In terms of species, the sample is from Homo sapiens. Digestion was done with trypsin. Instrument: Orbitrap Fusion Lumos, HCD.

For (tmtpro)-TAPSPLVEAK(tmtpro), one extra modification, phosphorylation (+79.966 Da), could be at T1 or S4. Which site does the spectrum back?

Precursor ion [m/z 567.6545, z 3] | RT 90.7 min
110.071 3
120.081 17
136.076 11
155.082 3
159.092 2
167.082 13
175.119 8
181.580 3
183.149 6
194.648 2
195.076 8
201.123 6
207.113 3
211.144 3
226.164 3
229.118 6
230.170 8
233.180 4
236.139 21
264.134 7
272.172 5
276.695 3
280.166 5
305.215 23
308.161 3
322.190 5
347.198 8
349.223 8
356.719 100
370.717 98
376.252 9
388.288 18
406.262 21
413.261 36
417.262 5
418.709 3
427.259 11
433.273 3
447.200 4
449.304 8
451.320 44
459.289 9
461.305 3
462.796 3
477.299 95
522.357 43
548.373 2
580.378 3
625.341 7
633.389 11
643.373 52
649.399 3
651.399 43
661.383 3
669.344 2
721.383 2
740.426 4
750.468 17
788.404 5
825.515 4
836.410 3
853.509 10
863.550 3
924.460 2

S4 bears the modification, and the peptide is (tmtpro)-TAPS(ph)PLVEAK(tmtpro). A fit to b1+ at 406.262 and b2+ at 477.299 is obtained with S4 and not with T1.

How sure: 0.99
Peak annotations: y1+ (451.320), y1++ (226.164), y2+ (522.357), y3+ (651.399), y4+ (750.468), y5+ (863.550), b1+ (406.262), b2+ (477.299), y3-H2O+ (633.389), b2-H2O+ (459.289), b4-H3PO4+ (643.373), b5-H3PO4+ (740.426), b6-H3PO4+ (853.509), a2+ (449.304), PL-CO internal (183.149), VE-CO internal (201.123), PL internal (211.144), VE internal (229.118), whole tag (305.215)